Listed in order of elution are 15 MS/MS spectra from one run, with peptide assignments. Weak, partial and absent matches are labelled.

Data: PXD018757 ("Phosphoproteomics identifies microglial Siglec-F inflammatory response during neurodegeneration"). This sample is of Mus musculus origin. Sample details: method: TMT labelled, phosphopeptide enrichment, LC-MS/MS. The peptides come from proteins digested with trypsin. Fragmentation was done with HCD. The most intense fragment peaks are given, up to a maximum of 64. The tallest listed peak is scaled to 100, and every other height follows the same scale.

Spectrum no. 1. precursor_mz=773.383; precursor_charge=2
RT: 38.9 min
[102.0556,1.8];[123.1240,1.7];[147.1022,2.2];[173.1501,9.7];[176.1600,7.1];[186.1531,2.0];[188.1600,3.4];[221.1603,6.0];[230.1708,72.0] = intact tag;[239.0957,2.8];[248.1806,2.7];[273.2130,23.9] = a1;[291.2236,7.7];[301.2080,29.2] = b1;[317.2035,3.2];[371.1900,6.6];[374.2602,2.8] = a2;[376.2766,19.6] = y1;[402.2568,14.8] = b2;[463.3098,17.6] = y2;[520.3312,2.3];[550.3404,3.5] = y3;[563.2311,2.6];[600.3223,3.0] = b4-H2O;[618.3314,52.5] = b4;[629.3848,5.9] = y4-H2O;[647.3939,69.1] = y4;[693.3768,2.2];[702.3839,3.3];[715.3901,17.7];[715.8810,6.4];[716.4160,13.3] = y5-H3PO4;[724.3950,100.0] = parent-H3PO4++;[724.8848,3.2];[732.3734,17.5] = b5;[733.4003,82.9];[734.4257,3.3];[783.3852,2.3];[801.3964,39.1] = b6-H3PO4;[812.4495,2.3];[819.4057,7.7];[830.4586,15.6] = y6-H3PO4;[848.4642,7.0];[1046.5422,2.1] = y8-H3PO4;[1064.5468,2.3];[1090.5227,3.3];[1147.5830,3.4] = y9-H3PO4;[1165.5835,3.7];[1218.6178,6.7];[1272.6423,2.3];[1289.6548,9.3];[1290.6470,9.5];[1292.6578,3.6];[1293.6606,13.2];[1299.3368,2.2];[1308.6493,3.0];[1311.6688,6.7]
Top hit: [+229.1629]-ATTDNS[+79.9663]PSSK[+229.1629] (confidence 99%)
Chemical formula: C55[13C]8H107N14[15N]2O26P; Observed mass: 1544.751 Da; Residues whose order the peaks leave open: T3-D4

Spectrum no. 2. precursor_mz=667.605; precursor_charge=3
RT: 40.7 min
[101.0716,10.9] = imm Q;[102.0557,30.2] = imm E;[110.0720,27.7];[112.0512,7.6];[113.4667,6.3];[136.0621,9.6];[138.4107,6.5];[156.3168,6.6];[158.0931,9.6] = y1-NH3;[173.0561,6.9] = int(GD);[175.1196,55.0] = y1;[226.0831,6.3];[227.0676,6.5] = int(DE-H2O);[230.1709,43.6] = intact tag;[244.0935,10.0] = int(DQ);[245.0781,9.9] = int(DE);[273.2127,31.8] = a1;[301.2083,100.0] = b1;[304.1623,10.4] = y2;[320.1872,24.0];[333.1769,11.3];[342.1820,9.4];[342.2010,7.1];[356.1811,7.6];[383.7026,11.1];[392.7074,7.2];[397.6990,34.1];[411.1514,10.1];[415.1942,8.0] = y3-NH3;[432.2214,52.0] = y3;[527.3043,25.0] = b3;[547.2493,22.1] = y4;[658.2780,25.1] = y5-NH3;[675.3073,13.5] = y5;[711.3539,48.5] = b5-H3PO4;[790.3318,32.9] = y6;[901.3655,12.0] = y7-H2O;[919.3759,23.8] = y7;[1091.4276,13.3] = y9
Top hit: [+229.1629]-APES[+79.9663]DTGDEDQDQER (confidence 95%)
Chemical formula: C72[13C]4H119N21[15N]O39P; Observed mass: 1999.793 Da; Residues whose order the peaks leave open: P2-E3, S4-T6, G7-D8

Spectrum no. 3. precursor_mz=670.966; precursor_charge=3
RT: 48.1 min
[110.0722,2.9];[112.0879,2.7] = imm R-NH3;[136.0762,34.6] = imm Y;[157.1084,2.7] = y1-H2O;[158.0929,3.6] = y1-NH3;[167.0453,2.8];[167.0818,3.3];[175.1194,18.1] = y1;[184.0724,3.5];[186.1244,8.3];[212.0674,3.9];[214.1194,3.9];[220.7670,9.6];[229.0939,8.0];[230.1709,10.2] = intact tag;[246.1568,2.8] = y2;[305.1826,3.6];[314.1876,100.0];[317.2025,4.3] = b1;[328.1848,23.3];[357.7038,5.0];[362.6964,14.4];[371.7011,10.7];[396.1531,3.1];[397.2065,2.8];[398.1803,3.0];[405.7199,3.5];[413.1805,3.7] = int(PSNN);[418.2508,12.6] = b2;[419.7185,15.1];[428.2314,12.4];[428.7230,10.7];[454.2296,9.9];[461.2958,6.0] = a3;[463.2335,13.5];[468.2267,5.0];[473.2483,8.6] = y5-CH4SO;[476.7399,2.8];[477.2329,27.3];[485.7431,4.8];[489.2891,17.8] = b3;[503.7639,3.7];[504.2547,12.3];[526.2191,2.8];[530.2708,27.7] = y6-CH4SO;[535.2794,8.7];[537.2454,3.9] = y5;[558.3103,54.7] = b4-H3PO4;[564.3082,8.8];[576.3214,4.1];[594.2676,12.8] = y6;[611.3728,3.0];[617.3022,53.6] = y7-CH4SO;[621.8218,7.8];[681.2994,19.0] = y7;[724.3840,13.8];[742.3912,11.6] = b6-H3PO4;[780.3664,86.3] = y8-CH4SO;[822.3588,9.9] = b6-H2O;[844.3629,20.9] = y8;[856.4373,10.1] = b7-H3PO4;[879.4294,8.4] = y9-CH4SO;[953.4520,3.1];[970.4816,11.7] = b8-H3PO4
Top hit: [+229.1629]-STAS[+79.9663]PSNNVYSGGSM[+15.9949]AR (confidence 65%) or [+229.1629]-STASPS[+79.9663]NNVYSGGSM[+15.9949]AR (confidence 35%)
Observed mass: 2009.876 Da

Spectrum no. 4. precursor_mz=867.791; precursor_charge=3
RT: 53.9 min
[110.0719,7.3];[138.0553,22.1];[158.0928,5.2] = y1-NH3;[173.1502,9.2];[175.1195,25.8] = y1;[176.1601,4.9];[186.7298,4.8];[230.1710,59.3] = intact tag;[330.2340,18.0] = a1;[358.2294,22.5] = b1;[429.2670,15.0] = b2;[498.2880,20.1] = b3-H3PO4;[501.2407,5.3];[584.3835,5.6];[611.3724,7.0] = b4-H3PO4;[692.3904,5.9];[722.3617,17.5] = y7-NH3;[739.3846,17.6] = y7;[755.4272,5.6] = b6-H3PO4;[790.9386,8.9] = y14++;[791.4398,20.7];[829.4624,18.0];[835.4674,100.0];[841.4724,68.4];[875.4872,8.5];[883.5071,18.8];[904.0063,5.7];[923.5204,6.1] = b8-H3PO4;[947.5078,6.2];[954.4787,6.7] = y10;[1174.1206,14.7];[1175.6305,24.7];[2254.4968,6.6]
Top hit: [+229.1629]-QAS[+79.9663]ISGPAPTK[+229.1629]ASGAPPGGQQR (confidence 75%) or [+229.1629]-QASIS[+79.9663]GPAPTK[+229.1629]ASGAPPGGQQR (confidence 15%)
Observed mass: 2600.351 Da

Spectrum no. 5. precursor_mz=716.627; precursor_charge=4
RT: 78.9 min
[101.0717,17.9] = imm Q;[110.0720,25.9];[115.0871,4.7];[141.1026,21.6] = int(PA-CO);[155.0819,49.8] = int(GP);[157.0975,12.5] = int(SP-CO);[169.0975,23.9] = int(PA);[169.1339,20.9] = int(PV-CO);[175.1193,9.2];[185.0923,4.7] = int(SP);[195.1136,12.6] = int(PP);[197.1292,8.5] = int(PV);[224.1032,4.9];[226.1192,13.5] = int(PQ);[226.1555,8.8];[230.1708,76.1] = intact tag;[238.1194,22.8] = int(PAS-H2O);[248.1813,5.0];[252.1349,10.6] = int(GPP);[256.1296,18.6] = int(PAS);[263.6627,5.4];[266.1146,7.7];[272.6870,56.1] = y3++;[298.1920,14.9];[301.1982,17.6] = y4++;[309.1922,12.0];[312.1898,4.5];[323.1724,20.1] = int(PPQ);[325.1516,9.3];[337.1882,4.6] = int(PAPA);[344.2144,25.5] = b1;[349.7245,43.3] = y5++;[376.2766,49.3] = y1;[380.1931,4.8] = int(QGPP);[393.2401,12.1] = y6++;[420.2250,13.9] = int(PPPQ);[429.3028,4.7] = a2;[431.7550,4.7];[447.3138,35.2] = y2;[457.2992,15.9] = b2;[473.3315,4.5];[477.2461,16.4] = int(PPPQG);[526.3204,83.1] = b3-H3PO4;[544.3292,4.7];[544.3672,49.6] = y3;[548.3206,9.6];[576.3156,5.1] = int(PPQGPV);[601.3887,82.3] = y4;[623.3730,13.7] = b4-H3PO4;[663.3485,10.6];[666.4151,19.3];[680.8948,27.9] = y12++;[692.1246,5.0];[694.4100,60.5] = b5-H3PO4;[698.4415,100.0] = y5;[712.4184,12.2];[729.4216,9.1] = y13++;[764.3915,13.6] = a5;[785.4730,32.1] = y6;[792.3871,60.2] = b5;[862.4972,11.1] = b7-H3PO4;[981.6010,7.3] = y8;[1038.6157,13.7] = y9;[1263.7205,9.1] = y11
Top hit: [+229.1629]-NLS[+79.9663]PAPASSSQGPPPQGPVSPGPAK[+229.1629] (confidence 99%)
Chemical formula: C117[13C]8H202N31[15N]2O41P; Observed mass: 2862.479 Da; Residues whose order the peaks leave open: S3-A5, P6-G12, P15-Q16, P18-V19

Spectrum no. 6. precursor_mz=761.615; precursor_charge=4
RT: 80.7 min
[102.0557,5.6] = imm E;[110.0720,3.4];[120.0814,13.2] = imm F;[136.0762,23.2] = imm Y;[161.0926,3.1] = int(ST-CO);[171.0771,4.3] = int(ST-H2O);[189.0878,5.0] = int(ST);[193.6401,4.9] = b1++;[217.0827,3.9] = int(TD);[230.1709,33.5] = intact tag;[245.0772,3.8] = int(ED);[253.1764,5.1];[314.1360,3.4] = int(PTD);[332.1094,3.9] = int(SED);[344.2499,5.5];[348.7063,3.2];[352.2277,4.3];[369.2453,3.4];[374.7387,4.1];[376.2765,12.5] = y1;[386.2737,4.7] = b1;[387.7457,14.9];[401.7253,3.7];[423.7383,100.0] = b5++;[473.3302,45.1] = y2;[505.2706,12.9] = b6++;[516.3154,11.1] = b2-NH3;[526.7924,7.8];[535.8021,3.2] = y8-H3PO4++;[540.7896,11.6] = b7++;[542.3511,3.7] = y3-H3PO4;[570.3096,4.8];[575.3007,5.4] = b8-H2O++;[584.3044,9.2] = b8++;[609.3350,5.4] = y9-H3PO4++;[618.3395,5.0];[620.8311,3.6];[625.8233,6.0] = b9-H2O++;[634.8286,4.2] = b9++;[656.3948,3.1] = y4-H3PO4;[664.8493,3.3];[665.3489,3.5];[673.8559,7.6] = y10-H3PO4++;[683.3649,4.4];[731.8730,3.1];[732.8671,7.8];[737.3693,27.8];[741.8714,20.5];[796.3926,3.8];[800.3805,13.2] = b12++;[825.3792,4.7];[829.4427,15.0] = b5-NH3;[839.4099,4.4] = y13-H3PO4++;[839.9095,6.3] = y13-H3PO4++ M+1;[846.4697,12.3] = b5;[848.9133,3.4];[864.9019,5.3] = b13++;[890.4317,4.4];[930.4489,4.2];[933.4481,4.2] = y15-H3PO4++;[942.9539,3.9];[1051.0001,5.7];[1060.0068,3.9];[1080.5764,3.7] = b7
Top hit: [+229.1629]-RFPTDYASTSEDEFGSNRNS[+79.9663]PK[+229.1629] (confidence 90%) or [+229.1629]-RFPTDYASTSEDEFGS[+79.9663]NRNSPK[+229.1629] (confidence 5%)
Chemical formula: C122[13C]8H198N33[15N]2O47P; Observed mass: 3042.431 Da; Residues whose order the peaks leave open: F2-D5, S10-D12, F14-S20

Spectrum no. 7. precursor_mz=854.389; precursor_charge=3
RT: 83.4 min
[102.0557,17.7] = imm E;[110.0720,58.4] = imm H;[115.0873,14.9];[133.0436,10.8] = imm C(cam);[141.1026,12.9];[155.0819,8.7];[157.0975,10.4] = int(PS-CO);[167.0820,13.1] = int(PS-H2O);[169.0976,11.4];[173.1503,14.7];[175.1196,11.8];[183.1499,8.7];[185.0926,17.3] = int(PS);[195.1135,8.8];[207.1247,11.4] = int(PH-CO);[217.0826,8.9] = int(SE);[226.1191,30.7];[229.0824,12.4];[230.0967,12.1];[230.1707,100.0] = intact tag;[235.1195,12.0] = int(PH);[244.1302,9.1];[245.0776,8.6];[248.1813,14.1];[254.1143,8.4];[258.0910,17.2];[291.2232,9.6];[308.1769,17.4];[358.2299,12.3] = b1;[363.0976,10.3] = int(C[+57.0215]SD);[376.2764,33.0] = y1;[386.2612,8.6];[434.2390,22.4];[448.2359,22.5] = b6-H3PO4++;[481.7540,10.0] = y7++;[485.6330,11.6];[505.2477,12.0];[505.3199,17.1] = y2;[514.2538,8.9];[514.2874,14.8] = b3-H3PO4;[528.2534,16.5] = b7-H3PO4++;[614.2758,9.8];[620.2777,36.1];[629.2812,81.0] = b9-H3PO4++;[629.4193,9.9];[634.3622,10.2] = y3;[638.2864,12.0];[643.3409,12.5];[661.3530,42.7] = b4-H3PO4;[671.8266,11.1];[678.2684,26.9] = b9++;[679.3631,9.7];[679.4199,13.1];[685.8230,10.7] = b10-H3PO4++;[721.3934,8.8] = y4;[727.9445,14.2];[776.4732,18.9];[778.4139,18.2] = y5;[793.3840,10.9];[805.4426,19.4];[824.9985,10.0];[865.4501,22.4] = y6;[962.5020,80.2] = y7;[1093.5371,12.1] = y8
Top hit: [+229.1629]-QSS[+79.9663]FPHC[+57.0215]SDLMPSGSEEK[+229.1629] (confidence 65%) or [+229.1629]-QS[+79.9663]SFPHC[+57.0215]SDLMPSGSEEK[+229.1629] (confidence 30%)
Observed mass: 2560.145 Da

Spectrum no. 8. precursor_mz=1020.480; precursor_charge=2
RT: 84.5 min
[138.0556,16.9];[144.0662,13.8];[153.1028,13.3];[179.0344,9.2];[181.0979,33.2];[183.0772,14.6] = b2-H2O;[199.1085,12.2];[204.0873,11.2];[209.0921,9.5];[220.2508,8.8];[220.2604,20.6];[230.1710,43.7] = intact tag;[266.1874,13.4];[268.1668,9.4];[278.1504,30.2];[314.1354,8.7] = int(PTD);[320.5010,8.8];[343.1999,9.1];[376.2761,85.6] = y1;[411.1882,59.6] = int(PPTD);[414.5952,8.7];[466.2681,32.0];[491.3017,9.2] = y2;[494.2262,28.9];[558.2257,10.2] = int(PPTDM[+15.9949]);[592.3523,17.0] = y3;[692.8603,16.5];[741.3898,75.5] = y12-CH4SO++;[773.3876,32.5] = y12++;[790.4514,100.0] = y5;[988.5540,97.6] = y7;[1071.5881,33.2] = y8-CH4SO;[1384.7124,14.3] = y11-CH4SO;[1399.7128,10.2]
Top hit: [+42.0106]-SALT[+79.9663]PPTDM[+15.9949]PTPTTDK[+229.1629] (confidence 75%) or [+42.0106]-S[+79.9663]ALTPPTDM[+15.9949]PTPTTDK[+229.1629] (confidence 15%)
Observed mass: 2038.945 Da

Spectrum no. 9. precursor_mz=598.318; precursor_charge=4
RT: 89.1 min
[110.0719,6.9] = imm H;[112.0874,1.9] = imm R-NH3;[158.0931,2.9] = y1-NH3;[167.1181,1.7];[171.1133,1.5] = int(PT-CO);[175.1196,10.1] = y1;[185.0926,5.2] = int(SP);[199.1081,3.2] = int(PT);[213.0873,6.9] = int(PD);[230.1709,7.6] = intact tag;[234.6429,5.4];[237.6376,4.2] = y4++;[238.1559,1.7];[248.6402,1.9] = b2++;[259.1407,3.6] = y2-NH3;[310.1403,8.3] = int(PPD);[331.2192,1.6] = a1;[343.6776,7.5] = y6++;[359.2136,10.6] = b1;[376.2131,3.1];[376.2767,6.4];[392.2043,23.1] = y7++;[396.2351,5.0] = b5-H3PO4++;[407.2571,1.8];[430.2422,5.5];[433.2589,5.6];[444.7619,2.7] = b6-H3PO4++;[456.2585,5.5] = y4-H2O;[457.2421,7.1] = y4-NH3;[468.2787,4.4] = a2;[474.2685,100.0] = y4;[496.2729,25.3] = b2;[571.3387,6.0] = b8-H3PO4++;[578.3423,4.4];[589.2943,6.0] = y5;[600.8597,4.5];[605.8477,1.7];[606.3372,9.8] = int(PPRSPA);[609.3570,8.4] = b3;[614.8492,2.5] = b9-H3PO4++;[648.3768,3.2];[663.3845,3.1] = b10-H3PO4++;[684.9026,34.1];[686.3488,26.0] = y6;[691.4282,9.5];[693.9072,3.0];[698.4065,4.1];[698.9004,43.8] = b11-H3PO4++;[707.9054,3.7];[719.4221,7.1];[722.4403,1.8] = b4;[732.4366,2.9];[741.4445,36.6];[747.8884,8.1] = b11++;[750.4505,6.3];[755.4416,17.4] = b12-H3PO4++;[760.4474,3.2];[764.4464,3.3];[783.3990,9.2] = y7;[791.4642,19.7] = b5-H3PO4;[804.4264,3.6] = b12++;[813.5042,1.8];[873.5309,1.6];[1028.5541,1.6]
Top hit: [+229.1629]-EHLLS[+79.9663]PPRSPALPPDPTTR (confidence 99%)
Chemical formula: C100[13C]4H170N28[15N]O33P; Observed mass: 2389.243 Da; Residues whose order the peaks leave open: S5-A11, P16-T18

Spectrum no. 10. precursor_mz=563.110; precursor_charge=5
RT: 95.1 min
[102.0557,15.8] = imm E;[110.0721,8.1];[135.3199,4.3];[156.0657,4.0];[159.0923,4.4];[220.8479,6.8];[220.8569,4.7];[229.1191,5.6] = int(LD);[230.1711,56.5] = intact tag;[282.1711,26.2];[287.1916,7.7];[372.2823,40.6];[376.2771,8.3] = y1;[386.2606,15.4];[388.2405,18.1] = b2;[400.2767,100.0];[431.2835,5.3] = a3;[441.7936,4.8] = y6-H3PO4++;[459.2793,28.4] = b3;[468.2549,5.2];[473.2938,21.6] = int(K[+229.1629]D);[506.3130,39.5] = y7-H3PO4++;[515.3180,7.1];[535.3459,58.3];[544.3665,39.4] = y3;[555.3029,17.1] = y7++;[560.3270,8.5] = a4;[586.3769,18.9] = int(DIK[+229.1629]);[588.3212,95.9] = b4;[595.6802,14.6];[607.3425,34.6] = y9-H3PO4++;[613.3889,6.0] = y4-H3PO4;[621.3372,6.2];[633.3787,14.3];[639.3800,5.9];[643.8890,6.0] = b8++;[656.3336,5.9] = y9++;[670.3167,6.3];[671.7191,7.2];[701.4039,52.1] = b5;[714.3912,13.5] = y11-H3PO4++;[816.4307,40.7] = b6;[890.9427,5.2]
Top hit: [+229.1629]-ASAELDIK[+229.1629]DVSDERLS[+79.9663]PAK[+229.1629] (confidence 99%)
Chemical formula: C110[13C]12H207N27[15N]3O42P; Observed mass: 2810.514 Da; Residues whose order the peaks leave open: A1-S2, I7-K8, D9-V10, S11-D12, E13-S16, P17-A18

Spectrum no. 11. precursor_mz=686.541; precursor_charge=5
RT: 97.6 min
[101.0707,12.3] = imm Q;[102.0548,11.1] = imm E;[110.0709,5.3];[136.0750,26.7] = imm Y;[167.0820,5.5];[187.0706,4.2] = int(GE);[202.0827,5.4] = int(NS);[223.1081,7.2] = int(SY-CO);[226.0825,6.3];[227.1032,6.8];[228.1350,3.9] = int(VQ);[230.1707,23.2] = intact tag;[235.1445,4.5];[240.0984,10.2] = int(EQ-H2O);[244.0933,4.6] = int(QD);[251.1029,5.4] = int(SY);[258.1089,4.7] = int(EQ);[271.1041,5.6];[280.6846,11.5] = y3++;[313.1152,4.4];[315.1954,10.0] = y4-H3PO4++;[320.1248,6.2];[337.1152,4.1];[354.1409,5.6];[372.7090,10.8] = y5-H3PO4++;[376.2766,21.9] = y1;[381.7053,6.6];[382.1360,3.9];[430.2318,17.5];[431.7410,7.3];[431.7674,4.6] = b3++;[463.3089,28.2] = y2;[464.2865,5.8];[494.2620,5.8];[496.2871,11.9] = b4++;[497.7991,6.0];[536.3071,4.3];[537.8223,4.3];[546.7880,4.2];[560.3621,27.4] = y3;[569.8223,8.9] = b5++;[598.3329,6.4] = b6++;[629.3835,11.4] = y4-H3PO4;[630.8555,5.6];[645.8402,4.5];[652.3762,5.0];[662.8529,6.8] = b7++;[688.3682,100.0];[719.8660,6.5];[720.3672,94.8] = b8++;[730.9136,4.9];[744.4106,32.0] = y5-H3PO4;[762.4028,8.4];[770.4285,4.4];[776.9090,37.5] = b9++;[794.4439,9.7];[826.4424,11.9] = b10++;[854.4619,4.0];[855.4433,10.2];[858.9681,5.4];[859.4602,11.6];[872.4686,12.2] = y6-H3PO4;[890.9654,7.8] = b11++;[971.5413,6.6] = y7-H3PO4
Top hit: [+229.1629]-M[+15.9949]QK[+229.1629]EFGEDLVEQNSSYVQDS[+79.9663]PSK[+229.1629] (confidence 99%)
Chemical formula: C136[13C]12H234N32[15N]3O53PS; Observed mass: 3427.669 Da; Residues whose order the peaks leave open: M1-K3, Q12-S20

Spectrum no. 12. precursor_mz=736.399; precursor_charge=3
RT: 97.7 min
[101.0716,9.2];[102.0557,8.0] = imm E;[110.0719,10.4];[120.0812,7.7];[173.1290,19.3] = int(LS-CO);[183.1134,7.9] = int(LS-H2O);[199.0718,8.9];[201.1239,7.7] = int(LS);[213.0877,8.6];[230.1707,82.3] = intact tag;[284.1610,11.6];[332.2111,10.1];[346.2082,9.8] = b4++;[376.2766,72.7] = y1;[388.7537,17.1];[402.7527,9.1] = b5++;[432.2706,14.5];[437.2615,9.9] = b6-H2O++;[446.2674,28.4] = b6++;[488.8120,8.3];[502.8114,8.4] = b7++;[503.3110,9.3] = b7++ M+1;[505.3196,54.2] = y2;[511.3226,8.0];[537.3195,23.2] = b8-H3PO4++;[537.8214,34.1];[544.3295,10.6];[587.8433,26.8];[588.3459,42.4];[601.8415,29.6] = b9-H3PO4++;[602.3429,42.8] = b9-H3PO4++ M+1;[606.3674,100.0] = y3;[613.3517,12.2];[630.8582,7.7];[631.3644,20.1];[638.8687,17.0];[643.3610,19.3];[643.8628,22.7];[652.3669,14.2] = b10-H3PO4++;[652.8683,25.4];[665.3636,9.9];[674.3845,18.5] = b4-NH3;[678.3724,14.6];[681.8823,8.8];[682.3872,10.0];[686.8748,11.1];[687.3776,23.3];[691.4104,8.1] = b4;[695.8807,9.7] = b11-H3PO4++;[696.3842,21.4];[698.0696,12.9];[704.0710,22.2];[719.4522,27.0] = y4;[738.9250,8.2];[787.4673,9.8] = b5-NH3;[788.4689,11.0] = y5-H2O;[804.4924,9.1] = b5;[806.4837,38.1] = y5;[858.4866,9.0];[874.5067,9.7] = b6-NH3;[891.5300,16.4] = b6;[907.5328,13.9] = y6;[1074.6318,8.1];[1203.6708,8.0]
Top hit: [+229.1629]-RYAALSLS[+79.9663]ETSLTEK[+229.1629] (confidence 99%)
Chemical formula: C88[13C]8H162N21[15N]2O33P; Observed mass: 2206.175 Da; Residues whose order the peaks leave open: R1-A4, S8-E9

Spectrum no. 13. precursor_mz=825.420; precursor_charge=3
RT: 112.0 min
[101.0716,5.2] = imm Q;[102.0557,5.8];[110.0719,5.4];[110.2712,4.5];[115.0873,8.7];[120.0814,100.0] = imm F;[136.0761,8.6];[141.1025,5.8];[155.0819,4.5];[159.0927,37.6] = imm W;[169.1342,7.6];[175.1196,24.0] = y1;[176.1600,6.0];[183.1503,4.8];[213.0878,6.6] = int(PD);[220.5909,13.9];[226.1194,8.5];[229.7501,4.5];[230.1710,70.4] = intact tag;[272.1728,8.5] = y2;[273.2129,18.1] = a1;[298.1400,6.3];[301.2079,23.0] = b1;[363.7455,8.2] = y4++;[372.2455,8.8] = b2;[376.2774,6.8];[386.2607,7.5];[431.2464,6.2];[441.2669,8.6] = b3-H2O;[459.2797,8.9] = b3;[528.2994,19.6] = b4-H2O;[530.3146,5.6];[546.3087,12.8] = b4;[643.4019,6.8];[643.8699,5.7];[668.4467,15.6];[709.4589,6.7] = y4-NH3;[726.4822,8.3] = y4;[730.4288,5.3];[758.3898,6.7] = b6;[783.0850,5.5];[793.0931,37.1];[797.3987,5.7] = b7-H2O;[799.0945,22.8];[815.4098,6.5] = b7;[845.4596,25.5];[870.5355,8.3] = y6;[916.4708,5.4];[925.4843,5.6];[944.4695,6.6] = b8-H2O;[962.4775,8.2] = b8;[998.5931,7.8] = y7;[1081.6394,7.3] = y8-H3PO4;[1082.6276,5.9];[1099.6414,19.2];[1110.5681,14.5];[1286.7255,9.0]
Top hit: [+229.1629]-AASSPDGFFWT[+79.9663]QGSPK[+229.1629]PR (confidence 90%)
Chemical formula: C104[13C]8H167N26[15N]2O33P; Observed mass: 2473.238 Da; Residues whose order the peaks leave open: P5-D6, F9-T11, G13-S14, P15-K16

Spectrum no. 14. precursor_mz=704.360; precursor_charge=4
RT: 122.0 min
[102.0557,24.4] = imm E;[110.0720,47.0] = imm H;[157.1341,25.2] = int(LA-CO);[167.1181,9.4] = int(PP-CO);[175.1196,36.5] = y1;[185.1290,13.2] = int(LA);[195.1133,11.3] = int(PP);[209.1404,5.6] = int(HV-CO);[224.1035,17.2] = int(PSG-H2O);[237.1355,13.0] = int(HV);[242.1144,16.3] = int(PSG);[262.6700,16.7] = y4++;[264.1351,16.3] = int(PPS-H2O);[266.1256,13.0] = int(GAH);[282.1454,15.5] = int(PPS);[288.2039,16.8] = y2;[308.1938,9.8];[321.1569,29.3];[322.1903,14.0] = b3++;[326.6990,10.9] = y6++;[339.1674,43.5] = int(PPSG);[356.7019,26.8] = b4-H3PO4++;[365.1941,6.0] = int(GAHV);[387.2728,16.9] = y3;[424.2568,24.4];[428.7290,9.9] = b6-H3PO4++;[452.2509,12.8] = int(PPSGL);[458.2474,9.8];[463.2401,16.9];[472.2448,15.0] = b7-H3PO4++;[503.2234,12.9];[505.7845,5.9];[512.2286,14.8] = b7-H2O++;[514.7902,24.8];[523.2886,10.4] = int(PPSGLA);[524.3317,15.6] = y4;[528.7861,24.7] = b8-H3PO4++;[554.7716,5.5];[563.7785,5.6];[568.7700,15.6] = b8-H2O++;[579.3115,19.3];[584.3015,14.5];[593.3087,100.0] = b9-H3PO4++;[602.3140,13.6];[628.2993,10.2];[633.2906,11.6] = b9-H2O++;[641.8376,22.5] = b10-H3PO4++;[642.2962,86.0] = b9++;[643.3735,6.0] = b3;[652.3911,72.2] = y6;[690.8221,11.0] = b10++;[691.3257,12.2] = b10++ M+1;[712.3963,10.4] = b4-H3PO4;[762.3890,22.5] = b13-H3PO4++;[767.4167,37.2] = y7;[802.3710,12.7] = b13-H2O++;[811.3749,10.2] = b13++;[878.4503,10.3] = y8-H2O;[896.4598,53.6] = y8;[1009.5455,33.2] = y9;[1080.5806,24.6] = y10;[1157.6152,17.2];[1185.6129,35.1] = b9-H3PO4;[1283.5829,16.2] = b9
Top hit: [+229.1629]-RQES[+79.9663]GSSLEPPSGLALEDGAHVLR (confidence 90%) or [+229.1629]-RQESGS[+79.9663]SLEPPSGLALEDGAHVLR (confidence 10%)
Chemical formula: C113[13C]4H194N34[15N]O43P; Observed mass: 2813.411 Da; Residues whose order the peaks leave open: R1-E3, S4-E9, P11-G13, G19-A20

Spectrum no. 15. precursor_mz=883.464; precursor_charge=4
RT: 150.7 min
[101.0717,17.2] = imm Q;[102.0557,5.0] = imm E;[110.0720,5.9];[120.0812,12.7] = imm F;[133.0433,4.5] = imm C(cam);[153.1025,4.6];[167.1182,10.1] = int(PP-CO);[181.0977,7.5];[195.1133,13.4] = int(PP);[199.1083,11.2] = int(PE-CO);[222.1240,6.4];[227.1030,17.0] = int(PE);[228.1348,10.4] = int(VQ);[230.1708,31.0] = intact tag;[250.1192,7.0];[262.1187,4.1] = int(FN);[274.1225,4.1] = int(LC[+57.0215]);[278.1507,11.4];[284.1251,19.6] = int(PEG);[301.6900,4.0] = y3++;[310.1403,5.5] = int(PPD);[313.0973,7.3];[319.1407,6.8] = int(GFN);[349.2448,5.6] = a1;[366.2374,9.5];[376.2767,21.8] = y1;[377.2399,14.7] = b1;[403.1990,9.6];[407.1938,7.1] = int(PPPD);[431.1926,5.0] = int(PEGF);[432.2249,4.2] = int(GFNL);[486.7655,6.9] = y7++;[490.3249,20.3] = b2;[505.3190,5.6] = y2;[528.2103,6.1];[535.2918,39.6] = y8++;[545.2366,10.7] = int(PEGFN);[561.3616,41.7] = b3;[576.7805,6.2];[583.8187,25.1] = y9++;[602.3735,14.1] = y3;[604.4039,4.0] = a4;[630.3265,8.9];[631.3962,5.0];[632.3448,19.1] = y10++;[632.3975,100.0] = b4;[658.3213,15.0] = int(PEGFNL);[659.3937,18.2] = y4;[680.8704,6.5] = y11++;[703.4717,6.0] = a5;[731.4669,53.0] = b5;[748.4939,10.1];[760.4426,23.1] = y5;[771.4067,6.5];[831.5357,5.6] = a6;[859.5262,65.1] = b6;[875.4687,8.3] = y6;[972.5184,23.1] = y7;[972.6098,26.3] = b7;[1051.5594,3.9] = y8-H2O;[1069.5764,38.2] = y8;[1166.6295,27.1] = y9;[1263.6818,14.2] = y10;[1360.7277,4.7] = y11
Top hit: [+229.1629]-FLAAVQLPEGFNLLC[+57.0215]ST[+79.9663]PPPPPDTGPEK[+229.1629] (confidence 60%) or [+229.1629]-FLAAVQLPEGFNLLC[+57.0215]S[+79.9663]TPPPPPDTGPEK[+229.1629] (confidence 35%)
Observed mass: 3529.827 Da